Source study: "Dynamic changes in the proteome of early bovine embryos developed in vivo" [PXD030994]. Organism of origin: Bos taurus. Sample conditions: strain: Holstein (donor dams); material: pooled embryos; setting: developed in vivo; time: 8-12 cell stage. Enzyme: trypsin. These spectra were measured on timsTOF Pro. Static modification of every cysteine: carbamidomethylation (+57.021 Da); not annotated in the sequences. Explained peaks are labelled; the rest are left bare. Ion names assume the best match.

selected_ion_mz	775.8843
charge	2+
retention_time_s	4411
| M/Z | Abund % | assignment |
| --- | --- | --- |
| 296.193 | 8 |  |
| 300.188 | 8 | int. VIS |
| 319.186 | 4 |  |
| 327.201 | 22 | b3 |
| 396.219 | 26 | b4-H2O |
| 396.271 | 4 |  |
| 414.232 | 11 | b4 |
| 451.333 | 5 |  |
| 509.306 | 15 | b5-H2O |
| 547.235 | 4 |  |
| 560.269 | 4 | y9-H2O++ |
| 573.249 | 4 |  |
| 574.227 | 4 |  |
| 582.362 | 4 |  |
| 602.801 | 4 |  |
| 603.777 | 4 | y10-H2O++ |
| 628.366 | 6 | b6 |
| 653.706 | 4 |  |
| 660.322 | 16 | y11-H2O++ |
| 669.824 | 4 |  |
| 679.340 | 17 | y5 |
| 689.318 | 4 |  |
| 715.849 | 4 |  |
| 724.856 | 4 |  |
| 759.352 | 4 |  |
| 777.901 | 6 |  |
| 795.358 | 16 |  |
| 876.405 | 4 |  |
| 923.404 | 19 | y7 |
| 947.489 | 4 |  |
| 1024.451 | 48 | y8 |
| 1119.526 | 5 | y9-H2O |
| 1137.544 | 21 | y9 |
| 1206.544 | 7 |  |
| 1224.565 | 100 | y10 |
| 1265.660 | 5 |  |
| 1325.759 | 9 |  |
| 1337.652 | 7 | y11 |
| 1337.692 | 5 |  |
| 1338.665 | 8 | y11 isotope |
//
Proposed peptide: NVISLTEDVEEFR, 99%
Mods: none
Backbone bonds with an ion: 6 of 12
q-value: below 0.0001
Stretches of unproven order: N1-V2, E7-D8, V9-R13